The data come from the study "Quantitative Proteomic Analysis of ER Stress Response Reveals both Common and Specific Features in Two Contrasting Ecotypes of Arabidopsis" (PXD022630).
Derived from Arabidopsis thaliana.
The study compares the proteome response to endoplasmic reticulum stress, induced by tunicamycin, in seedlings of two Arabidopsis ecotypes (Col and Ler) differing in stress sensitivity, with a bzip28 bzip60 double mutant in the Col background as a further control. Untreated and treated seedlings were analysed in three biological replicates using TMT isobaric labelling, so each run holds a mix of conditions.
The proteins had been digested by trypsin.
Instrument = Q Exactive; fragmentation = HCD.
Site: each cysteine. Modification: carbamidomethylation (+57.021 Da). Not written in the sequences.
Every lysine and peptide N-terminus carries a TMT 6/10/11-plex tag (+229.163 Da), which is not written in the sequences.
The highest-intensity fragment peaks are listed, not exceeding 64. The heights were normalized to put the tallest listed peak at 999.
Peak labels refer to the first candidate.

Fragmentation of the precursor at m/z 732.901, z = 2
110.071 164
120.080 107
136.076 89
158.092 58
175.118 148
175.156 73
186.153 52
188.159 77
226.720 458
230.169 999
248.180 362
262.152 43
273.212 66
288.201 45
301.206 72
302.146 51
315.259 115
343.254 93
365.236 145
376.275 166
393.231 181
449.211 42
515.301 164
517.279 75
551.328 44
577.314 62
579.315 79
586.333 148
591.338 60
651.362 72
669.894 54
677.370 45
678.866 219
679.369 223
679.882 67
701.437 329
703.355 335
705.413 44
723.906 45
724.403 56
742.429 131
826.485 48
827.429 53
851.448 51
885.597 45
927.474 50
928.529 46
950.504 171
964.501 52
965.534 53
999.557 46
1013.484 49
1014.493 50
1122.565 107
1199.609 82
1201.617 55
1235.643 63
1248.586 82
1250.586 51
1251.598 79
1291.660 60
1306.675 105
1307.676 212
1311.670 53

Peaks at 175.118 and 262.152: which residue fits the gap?
The observed gap, 87.034, agrees with the residue mass of serine (S), 87.032.

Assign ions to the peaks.
120.080 [imm(F)]; 158.092 [y1-17]; 175.118 [y1]; 230.169 [tag ion]; 262.152 [y2]; 302.146 [y3-17]; 315.259 [a1]; 343.254 [b1]; 449.211 [y4-17]; 515.301 [b3]; 723.906 [p-18^2+]; 724.403 [p-17^2+]; 742.429 [b5]; 851.448 [y8]; 928.529 [b7]; 950.504 [y9]; 999.557 [b8]; 1122.565 [y11]

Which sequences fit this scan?
IGDVQVSAFGSR [99%]

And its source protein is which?
(thale cress) hypothetical protein (AT9943_LOCUS8960, A0A7G2EF38), residues 760 to 771 (other genes whose proteins hold it: 2).

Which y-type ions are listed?
y1, y2, y8, y9 and y11.